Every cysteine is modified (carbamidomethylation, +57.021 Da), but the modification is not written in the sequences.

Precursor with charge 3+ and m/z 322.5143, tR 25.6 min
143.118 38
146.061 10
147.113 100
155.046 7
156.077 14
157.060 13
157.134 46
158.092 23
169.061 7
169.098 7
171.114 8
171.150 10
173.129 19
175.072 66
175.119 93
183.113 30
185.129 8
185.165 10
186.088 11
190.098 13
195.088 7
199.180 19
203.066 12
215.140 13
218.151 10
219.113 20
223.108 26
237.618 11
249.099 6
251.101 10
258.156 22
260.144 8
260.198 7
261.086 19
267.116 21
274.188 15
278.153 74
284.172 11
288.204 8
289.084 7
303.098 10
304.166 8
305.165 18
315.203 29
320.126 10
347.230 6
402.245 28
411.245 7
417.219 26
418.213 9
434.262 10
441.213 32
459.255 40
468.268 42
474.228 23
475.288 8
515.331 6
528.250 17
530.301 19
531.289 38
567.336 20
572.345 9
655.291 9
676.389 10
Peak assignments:
155.046 → b2-NH3
158.092 → y1-NH3
175.119 → y1
274.188 → y2
284.172 → y5²⁺
411.245 → y3
468.268 → y4
567.336 → y5
Candidate peptides:
  NGQVVGHVR: 0.99
PTMs: none; Formula: C40H68N16O12; Calculated mass: 964.5203 Da; Precursor mass error: +0.8 ppm; Matched intensity: 17%; Protein's organism: Rattus norvegicus; Precursor neutral mass: 964.521 Da; Order not shown by the fragments: N1-V4

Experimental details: Source organism: Rattus norvegicus. Digestion was done with trypsin. Instrument: Q Exactive; fragmentation: HCD.